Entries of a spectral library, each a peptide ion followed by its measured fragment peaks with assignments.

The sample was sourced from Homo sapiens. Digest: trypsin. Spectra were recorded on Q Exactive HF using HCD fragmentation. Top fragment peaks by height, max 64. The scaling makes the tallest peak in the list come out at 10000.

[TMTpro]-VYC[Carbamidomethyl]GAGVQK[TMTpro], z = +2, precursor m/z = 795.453
-----
(158.8585) 296
(173.1499) 340
(179.1700) 891
(230.1705) 1884
(232.1767) 242
(233.1806) 3732
(251.2040) 324
(304.2306) 245
(305.2146) 4022 "intact tag"
(376.2881) 4153 "a1"
(388.2882) 1053
(392.2476) 212
(401.2149) 331
(404.2831) 8848 "b1"
(451.3205) 4939 "y1"
(539.3523) 444 "a2"
(561.3689) 422 "y2-H2O"
(562.3528) 1108 "y2-NH3"
(567.3469) 2815 "b2"
(574.3335) 281
(579.3793) 3605 "y2"
(580.2563) 251
(608.2490) 289
(636.3658) 273
(678.4484) 980 "y3"
(699.3833) 796 "a3"
(702.3900) 292
(727.3774) 1656 "b3"
(735.4697) 3198 "y4"
(784.3997) 1471 "b4"
(786.9460) 614 "prec-NH3 2+"
(806.5069) 850 "y5"
(827.4427) 845 "a5"
(855.4371) 2118 "b5"
(862.4286) 253
(863.4269) 268
(863.5278) 2533 "y6"
(912.4589) 2728 "b6"
(978.4489) 227
(983.5327) 1063 "a7"
(1011.5270) 2940 "b7"
(1023.5608) 2090 "y7"
(1025.4816) 507
(1026.4873) 783
(1032.4999) 258
(1125.5557) 232
(1139.5868) 1731 "b8"
(1157.5983) 609
(1186.6230) 3457 "y8"
(1196.5903) 310
(1206.6180) 215
(1267.6283) 281
(1269.6259) 271
(1285.6924) 797
(1357.7263) 860
(1360.7368) 448
(1410.7513) 239
(1411.7448) 818
(1417.7655) 394
(1428.7634) 6585
(1429.7629) 10000
(1434.7833) 2032
(1435.7817) 4647
(1457.7565) 216
-----
Confidence in the match: very strong

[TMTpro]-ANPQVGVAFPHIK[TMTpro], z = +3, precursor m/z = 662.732
-----
(110.0716) 1770 "H immonium"
(115.0869) 1368
(120.0810) 1795 "F immonium"
(157.0971) 501 "int VG"
(166.0612) 1227
(207.1241) 1447 "int PH-CO"
(223.1554) 842 "int HI-CO"
(226.1186) 2686 "int PQ"
(228.1346) 506 "int QV"
(230.1703) 1347
(233.1806) 785
(235.1189) 4823 "int PH"
(251.1503) 634 "int HI"
(294.1770) 946
(302.6904) 3001
(305.2142) 1742 "intact tag"
(325.1869) 444 "int PQV"
(348.2034) 466 "int PHI"
(348.2562) 514 "a1"
(349.6934) 1127
(351.2350) 2080 "y3 2+"
(358.2064) 3570
(376.2514) 1840 "b1"
(382.2101) 380 "int PQVG"
(388.2874) 636
(390.3039) 711
(399.7613) 846 "y4 2+"
(407.7405) 1709
(410.2855) 321
(418.2985) 1563
(427.7387) 320
(436.2516) 2154
(451.3200) 7958 "y1"
(462.2993) 527 "a2"
(485.7856) 368
(489.2928) 339
(490.2946) 10000 "b2"
(517.3663) 656
(564.4045) 6753 "y2"
(574.3882) 1091
(619.4106) 1576
(638.3799) 359
(644.3975) 515
(677.4360) 361
(687.4116) 648 "a4"
(701.4630) 2657 "y3"
(705.4291) 770
(715.4062) 4412 "b4"
(786.4792) 437 "a5"
(798.5163) 4600 "y4"
(807.4717) 396
(814.4762) 1303 "b5"
(871.4964) 2964 "b6"
(942.5684) 337 "a7"
(945.5858) 518 "y5"
(970.5647) 1151 "b7"
(1016.6237) 466 "y6"
(1041.6013) 1269 "b8"
(1163.6964) 494
(1164.6978) 578
(1168.7206) 438
(1169.7139) 616
(1172.7041) 326 "y8"
(1188.6660) 396 "b9"
-----
Confidence in the match: very strong

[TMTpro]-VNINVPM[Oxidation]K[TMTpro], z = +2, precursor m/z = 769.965
-----
(110.0716) 131
(173.1495) 172
(179.1698) 145
(228.1343) 269 "int NI"
(230.1702) 1594
(232.1770) 202
(233.1805) 630
(248.1938) 146
(276.2162) 286
(304.2309) 131
(305.2145) 1724 "intact tag"
(342.1779) 257 "int NIN"
(348.2560) 237
(376.2879) 1682 "a1"
(388.2880) 424
(404.2828) 2974 "b1"
(418.2982) 326
(441.2461) 138 "int NINV"
(451.3201) 2080 "y1"
(471.2739) 191
(475.2885) 145
(476.2928) 284
(490.3315) 341 "a2"
(518.3261) 2554 "b2"
(534.3571) 355 "y2-CH4SO"
(540.2891) 210
(598.3564) 161 "y2"
(603.4178) 1108 "a3"
(613.4001) 127 "b3-H2O"
(630.4058) 314
(631.4102) 10000 "b3"
(689.4031) 177
(695.4085) 3750 "y3"
(700.4323) 142
(717.4572) 724 "a4"
(728.4260) 245 "b4-NH3"
(729.4547) 542
(730.4815) 773 "y4-CH4SO"
(737.9662) 3232 "prec-CH4SO 2+"
(745.4532) 5303 "b4"
(761.4545) 199 "prec-NH3 2+"
(794.4772) 332 "y4"
(799.5029) 247
(800.5327) 171
(810.5036) 145
(816.5267) 1705 "a5"
(827.4938) 286 "b5-NH3"
(844.5219) 5649 "b5"
(908.5241) 257 "y5"
(957.6077) 246 "y6-CH4SO"
(1071.6500) 478 "y7-CH4SO"
(1085.6254) 151
(1135.6406) 191 "y7"
(1245.7621) 169
(1297.7582) 159
(1301.7815) 184
(1302.7860) 307
(1313.7877) 402
(1314.7911) 743
(1318.8053) 745
(1319.8074) 1555
(1377.8180) 473
(1382.8060) 281
(1383.8176) 585
-----
Confidence in the match: very strong

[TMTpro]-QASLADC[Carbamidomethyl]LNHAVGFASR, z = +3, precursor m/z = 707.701
-----
(110.0718) 10000 "H immonium"
(120.0812) 828 "F immonium"
(136.0760) 1100
(156.0770) 877
(158.0927) 795 "y1-NH3"
(175.1193) 2407 "y1"
(209.1035) 1078 "int HA"
(224.1145) 721 "int NH-CO"
(230.1706) 2024
(233.1807) 1382
(245.1244) 818 "y2-NH3"
(252.1097) 734 "int NH"
(262.1516) 684 "y2"
(287.1701) 985
(305.2148) 2088 "intact tag"
(323.2253) 1805
(333.1877) 1004 "y3"
(343.7119) 1460
(352.7173) 982
(388.2355) 1030
(422.7249) 1725 "y8 2+"
(433.2737) 2542 "b1"
(451.3207) 3578
(462.7208) 686
(480.2577) 1225 "y4"
(504.3103) 1988 "b2"
(517.8298) 1098
(537.2789) 5315 "y5"
(564.4065) 699
(567.3649) 1128
(573.3328) 1795 "b3-H2O"
(574.3879) 629
(591.3435) 3975 "b3"
(616.3040) 632 "y11 2+"
(619.3743) 986
(623.9058) 630
(636.3478) 6848 "y6"
(675.9401) 1314
(685.8547) 684
(693.8613) 737
(702.0254) 971 "prec-NH3 3+"
(704.4282) 3534 "b4"
(732.4589) 809
(743.3788) 847 "b11 2+"
(775.4655) 2010 "b5"
(844.4439) 4381 "y8"
(875.5178) 646
(890.4926) 4729 "b6"
(941.4602) 998 "y9-NH3"
(958.4877) 4378 "y9"
(981.0873) 1122
(983.5948) 683
(984.0954) 1034
(1050.5239) 1847 "b7"
(1071.5741) 1068 "y10"
(1163.6066) 1135 "b8"
(1231.5991) 1192 "y11"
(1253.7322) 621
(1254.7362) 1264
(1259.7657) 769
(1260.7659) 1015
(1277.6523) 2354 "b9"
(1346.6290) 1001 "y12"
(1417.6671) 1172 "y13"
-----
Confidence in the match: very strong

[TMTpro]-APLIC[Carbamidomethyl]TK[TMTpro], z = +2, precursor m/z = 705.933
-----
(173.1498) 849
(179.1701) 807
(211.1443) 410
(230.1705) 4063
(232.1774) 1219
(233.1806) 3995
(248.1936) 378
(305.2146) 5064 "intact tag"
(348.2571) 1972 "a1"
(371.1753) 392
(376.2517) 5445 "b1"
(388.2874) 820
(392.2465) 469
(418.2984) 498
(450.3193) 394
(451.3204) 6159 "y1"
(463.2842) 1139
(534.3035) 607
(552.3681) 3364 "y2"
(562.2992) 2678
(562.3527) 466
(564.4042) 442
(577.3253) 596
(579.3784) 824
(586.3893) 765 "b3"
(607.4108) 777
(621.3728) 669
(623.4053) 4008
(631.3507) 522
(647.3880) 1960
(649.3633) 1892
(650.4172) 2517
(675.3834) 3976
(690.4135) 742
(699.4726) 742 "b4"
(712.3984) 1387 "y3"
(736.4896) 2325
(760.4715) 508
(762.4482) 1823
(763.5045) 806
(788.4681) 3343
(804.5040) 813
(825.4842) 646 "y4"
(833.4851) 1194
(849.5734) 458
(859.5042) 2464 "b5"
(875.4832) 537
(960.5655) 1574
(961.5420) 948
(978.5684) 363
(1035.6201) 1944 "y6"
(1106.6639) 1109
(1178.7037) 708
(1179.6880) 638
(1181.7048) 754
(1232.7272) 644
(1233.7273) 747
(1237.7328) 400
(1238.7246) 545
(1249.7465) 3899
(1250.7379) 10000
(1254.7457) 1369
(1255.7483) 4927
(1256.7482) 6891
-----
Confidence in the match: strong

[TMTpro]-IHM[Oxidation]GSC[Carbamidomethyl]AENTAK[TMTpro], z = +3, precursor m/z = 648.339
-----
(110.0717) 10000 "H immonium"
(175.1196) 637
(209.1400) 842
(216.0983) 698 "int NT"
(230.1705) 1790
(262.1509) 797
(264.1850) 1251
(278.1824) 2805 "b2 2+"
(305.2146) 1898 "intact tag"
(319.7011) 629
(348.2108) 1179
(351.7000) 1903 "b3 2+"
(377.7304) 1122
(380.2116) 1774 "b4 2+"
(382.7227) 1461
(388.2888) 919
(390.3036) 1615 "a1"
(391.7283) 1395
(409.7288) 881
(414.7220) 1533 "b5-H2O 2+"
(417.2341) 900
(418.2987) 5542 "b1"
(423.7263) 1801 "b5 2+"
(426.2384) 1014
(448.7407) 1126
(449.2331) 1552
(451.3203) 8574 "y1"
(457.7462) 2045
(458.2416) 1661
(461.7585) 1069
(462.7379) 1804
(471.7437) 2095
(480.7407) 855
(489.7453) 2123
(493.7577) 1304
(494.7362) 1875 "b6-H2O 2+"
(503.7422) 1897 "b6 2+"
(507.2632) 1359
(522.3575) 9072 "y2"
(525.3013) 1069
(527.3629) 2019 "a2"
(539.2612) 1184 "b7 2+"
(555.3579) 4995 "b2"
(557.7856) 783
(571.7840) 2255
(603.7827) 1320 "b8 2+"
(623.4060) 4836 "y3"
(628.8057) 1309
(638.3901) 1311
(660.8036) 847 "b9 2+"
(682.3281) 6250
(695.4075) 3025
(720.4235) 1516 "y4-NH3"
(737.4492) 3530 "y4"
(768.9017) 881
(781.3980) 1087
(823.4384) 933
(837.4356) 1139
(848.4818) 1199 "y5-H2O"
(849.4708) 984 "y5-NH3"
(866.4925) 1840 "y5"
(918.4580) 646
(920.5091) 660 "y6-NH3"
(937.5289) 1038 "y6"
-----
Confidence in the match: very strong